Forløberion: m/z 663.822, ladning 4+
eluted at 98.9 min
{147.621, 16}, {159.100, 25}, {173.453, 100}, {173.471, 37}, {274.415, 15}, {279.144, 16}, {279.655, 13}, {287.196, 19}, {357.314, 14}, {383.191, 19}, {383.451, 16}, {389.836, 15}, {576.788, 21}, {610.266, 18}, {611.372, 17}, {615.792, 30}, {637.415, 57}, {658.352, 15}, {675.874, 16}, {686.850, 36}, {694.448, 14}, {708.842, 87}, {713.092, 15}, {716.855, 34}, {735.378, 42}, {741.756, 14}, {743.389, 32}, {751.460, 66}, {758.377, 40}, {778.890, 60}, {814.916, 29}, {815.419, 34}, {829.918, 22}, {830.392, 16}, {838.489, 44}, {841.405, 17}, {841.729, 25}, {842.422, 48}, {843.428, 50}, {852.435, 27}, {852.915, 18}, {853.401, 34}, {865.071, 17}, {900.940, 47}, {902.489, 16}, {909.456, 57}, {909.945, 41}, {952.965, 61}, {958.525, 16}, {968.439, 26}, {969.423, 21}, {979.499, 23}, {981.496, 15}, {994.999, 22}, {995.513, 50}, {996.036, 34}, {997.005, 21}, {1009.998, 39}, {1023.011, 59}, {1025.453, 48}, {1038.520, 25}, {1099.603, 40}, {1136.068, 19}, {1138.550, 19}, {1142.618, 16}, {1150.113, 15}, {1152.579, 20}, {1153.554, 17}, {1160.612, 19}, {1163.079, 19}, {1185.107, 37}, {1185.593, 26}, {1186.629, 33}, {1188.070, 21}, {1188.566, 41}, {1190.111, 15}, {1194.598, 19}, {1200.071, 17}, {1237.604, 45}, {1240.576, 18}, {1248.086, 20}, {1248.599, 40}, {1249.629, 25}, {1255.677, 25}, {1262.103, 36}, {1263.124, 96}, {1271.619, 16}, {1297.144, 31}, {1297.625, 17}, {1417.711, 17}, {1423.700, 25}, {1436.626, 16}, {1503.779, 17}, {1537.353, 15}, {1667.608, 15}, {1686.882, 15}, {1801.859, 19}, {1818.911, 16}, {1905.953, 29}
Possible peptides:
- NFMAESRDGLVSVYPAPQYQSHR (prob. 99%)
Calculated mass: 2651.2551 Da
Explained intensity: 28%
Bond coverage: 12 of 22
From protein: Synapse differentiation-inducing gene protein 1 (Syndig1, A2ANU3)
Protein positions: 30-52
Species: Mus musculus
Neutral mass: 2651.259 Da
Marked peaks: z1 at 159.10, c2 at 279.14, z3 at 383.19, c5 at 610.27, z10^2 at 615.79, z12^2 at 708.84, z13^2 at 758.38, z14^2 at 814.92, z14^2 iso1 at 815.42, z22^3 at 841.41, c15^2 at 842.42, z15^2 at 843.43, c7 at 853.40, z16^2 at 900.94, c8 at 968.44, c9 at 1025.45, c20^2 at 1136.07, c10 at 1138.55, z21^2 at 1188.07, z21^2 iso1 at 1188.57, c11 at 1237.60, c22^2 at 1248.09, c22^2 iso1 at 1248.60, c13 at 1423.70

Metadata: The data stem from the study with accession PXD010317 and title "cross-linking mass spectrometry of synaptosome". The sample was obtained from Mus musculus. Sample details: run type: fraction series; strain: C57BL/6; material: cerebellum; extract: synaptosome fraction; treatment: DSSO cross-linking; fraction: SCX fraction 18. Enzyme used for proteolysis: trypsin. The measurements used LTQ Orbitrap Elite as the mass spectrometer and ETD for fragmentation.